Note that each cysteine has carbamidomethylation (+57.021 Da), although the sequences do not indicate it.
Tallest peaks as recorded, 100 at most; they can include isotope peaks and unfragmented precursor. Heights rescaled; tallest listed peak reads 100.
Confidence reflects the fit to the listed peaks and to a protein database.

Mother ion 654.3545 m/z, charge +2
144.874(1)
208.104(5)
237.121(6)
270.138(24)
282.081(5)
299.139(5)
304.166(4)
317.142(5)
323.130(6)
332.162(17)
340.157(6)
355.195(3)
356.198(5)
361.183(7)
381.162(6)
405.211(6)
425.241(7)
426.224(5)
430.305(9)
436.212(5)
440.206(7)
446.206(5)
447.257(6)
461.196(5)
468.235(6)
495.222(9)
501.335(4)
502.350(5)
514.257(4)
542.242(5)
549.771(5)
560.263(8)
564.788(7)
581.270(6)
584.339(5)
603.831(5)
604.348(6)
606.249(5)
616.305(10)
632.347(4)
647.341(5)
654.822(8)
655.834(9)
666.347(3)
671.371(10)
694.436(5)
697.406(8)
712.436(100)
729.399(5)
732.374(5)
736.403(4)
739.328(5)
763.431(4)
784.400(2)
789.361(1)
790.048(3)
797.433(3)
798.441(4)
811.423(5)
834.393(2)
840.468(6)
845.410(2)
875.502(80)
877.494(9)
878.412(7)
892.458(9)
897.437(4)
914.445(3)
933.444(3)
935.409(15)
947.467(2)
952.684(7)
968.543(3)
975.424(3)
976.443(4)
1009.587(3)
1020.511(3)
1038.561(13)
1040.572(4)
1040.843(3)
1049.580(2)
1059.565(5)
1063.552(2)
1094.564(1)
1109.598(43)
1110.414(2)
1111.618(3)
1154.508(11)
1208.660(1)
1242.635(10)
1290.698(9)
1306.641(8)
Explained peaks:
- y4, 430.305
- y5, 501.335
- y7, 712.436
- y8, 875.502
- y9, 1038.561
- y10, 1109.598
- y11++, 603.831
- b8, 878.412
- b7-H2O, 789.361
- internal-PAY, 332.162
- internal-YPNA, 446.206
- internal-PAYY, 495.222
Putative peptide: TPAYYPNAGLIK - near certain, 99%
Modified residues: none
Backbone bonds with an ion: 7 of 11
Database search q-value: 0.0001
Species: Homo sapiens
Order not shown by the fragments: P6-N7, G9-K12

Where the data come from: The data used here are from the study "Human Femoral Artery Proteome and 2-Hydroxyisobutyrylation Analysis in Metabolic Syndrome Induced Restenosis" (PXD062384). The material is from Homo sapiens. The proteins underwent trypsin digestion. MS/MS acquired on timsTOF Pro. Where isotope peaks gave a fragment's charge, it was converted to its singly charged m/z.